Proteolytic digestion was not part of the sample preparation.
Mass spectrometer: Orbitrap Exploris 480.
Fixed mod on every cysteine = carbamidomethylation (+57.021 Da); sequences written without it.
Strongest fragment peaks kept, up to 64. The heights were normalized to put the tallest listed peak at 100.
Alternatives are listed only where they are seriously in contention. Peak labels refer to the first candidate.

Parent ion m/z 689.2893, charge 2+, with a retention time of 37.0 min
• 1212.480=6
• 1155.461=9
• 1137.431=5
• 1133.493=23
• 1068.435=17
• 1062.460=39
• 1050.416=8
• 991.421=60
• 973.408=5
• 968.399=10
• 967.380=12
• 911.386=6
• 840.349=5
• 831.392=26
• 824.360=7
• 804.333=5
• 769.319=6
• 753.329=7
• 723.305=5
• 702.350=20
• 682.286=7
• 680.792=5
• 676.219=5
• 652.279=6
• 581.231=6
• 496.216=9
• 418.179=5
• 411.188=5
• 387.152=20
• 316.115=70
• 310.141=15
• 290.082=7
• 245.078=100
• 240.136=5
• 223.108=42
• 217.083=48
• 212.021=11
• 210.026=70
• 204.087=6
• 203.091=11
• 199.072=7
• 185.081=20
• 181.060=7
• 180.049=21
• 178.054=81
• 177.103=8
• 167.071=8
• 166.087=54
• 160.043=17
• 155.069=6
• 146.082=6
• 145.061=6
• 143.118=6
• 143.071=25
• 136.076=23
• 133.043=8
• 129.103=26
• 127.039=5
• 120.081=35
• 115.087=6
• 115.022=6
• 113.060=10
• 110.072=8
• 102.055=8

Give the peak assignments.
{"y1": 166.087, "y2": 223.108, "y3": 310.141, "y4": 411.188, "y6": 702.350, "y7": 831.392, "y8": 991.421, "y8 2+": 496.216, "y9": 1062.460, "y10": 1133.493, "b2": 245.078, "b3": 316.115, "b4": 387.152, "b8": 967.380, "b9": 1068.435, "b10": 1155.461, "b11": 1212.480, "y8-H2O": 973.408, "b9-H2O": 1050.416, "a2": 217.083, "int SG": 145.061, "int CE": 290.082, "int CEK": 418.179, "E immonium": 102.055, "F immonium": 120.081, "C(cam) immonium": 133.043, "Y immonium": 136.076}

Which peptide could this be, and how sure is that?
DEAACEKYTSGF
Conf.: 0.99

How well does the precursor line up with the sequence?
theoretical_mz=689.2850; error=+6.2 ppm.

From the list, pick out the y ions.
y1, y2, y3, y4, y6, y7, y8, y9 and y10.

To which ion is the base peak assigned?
The peak at m/z 245.078 comes from b2, that is, the first 2 residues (DE), charge 1+.

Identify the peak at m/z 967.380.
The peak at m/z 967.380 is the ion b8, which here means the first 8 residues (DEAACEKY), charge 1+.